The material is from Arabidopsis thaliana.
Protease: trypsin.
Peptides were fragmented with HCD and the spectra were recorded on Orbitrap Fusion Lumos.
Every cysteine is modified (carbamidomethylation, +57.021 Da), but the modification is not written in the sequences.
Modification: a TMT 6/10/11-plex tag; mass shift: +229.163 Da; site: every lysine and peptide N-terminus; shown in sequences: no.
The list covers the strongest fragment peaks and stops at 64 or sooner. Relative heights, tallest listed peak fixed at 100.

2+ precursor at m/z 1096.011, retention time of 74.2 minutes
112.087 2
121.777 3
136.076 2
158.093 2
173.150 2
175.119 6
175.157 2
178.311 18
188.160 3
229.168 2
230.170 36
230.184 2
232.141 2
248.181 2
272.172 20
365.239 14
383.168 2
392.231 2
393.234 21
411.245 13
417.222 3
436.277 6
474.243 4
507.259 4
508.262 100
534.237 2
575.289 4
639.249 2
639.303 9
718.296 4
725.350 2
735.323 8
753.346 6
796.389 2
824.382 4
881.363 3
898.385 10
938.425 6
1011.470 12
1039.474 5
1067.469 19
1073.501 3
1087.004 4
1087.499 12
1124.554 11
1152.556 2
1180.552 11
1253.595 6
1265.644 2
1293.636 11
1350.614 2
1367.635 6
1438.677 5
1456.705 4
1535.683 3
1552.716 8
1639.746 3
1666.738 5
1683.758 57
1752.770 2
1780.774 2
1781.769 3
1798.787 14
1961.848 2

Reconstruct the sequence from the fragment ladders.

Precursor: m/z 1096.011; charge: 2+; neutral mass: 2190.007 Da.

In the y series, reading runs from the C-terminus and begins at water plus a proton (19.018):
y1 175.119: +156.101 = R
y2 232.141: +57.022 = G
y4 417.222: +185.081 = a gap that fits A + N, or G + Q (order open)
y5 474.243: +57.021 = G
y6 575.289: +101.046 = T
y7 735.323: +160.034 = C(+57.02)
y8 898.385: +163.062 = Y
y9 1011.470: +113.085 = L/I
y10 1124.554: +113.084 = L/I
y11 1253.595: +129.041 = E
y12 1367.635: +114.040 = N
y13 1438.677: +71.042 = A
y14 1552.716: +114.039 = N
y15 1683.758: +131.042 = M
y16 1798.787: +115.029 = possibly D
Step from the final y ion to the whole peptide (MH+): 392.23 = Y with the terminal +229.16

b series, reading in from the N-terminus, initial value a proton (1.007):
b1 393.234: +392.227 = Y with the terminal +229.16
b2 508.262: +115.028 = possibly D
b3 639.303: +131.041 = M
b4 753.346: +114.043 = N
b5 824.382: +71.036 = A
b6 938.425: +114.043 = N
b7 1067.469: +129.044 = E
b8 1180.552: +113.083 = L/I
b9 1293.636: +113.084 = L/I
b10 1456.705: +163.069 = Y

That gives Y{115.028}MNANELLYCTG{185.081}GR; these steps do not settle the rest. Read L as L or I.

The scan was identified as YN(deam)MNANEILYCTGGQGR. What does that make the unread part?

N(deam) weighs 115.027, for the gap of 115.028.
GQ weighs 185.080, for the gap of 185.081.
Its calculated mass is 2190.004 Da, and the precursor gives 2190.007.

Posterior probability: 99%
Ion assignments:
112.087	imm(R-NH3)
136.076	imm(Y)
158.093	y1-NH3+
175.119	y1+
230.170	tag ion
232.141	y2+
365.239	a1+
393.234	b1+
417.222	y4+
474.243	y5+
508.262	b2+
575.289	y6+
639.303	b3+
718.296	y7-NH3+
725.350	a4+
735.323	y7+
753.346	b4+
796.389	a5+
824.382	b5+
881.363	y8-NH3+
898.385	y8+
938.425	b6+
1011.470	y9+
1039.474	a7+
1067.469	b7+
1087.004	p-H2O++
1087.499	p-NH3++
1124.554	y10+
1152.556	a8+
1180.552	b8+
1253.595	y11+
1265.644	a9+
1293.636	b9+
1350.614	y12-NH3+
1367.635	y12+
1438.677	y13+
1456.705	b10+
1535.683	y14-NH3+
1552.716	y14+
1666.738	y15-NH3+
1683.758	y15+
1780.774	y16-H2O+
1781.769	y16-NH3+
1798.787	y16+